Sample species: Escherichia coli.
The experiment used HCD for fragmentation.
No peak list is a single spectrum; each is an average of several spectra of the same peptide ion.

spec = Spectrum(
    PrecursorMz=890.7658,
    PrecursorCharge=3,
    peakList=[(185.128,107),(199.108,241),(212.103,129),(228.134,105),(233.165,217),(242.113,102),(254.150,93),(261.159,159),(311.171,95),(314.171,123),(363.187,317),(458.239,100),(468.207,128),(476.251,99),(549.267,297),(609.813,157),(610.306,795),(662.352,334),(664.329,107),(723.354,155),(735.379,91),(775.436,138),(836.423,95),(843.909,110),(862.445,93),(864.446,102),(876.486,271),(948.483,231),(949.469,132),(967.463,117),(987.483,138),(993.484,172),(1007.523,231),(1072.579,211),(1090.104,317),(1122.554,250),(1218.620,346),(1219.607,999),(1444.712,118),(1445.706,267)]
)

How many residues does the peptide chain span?
Residues: 23.

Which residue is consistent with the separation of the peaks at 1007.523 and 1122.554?
The gap equals 115.031 and corresponds to asparagine (N) with deamidation, which has a residue mass of 115.027.

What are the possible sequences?
FLNTLYTMGPSPEPN(+0.98)MTILWSEK
Confidence: very strong

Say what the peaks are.
228.134 internal LN, 233.165 a2+, 242.113 internal GPS, 261.159 b2+, 363.187 y3+, 458.239 b4-H2O+, 476.251 b4+, 549.267 y4+, 610.306 y10++, 662.352 y5+, 723.354 y12++, 735.379 b6-NH3+, 775.436 y6+, 836.423 b7-NH3+, 843.909 y15++, 876.486 y7+, 967.463 b8-NH3+, 1007.523 y8+, 1122.554 y9+, 1219.607 y10+, 1445.706 y12+

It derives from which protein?
Formate acetyltransferase 1 (pflB, P09373), residues 357 to 379.

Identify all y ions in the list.
y3, y4, y5, y6, y7, y8, y9, y10, y12 and y15.

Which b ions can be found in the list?
b2 and b4.

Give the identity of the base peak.
What appears at m/z 1219.607 is y10+, namely the last 10 residues (PNMTILWSEK), charge 1+.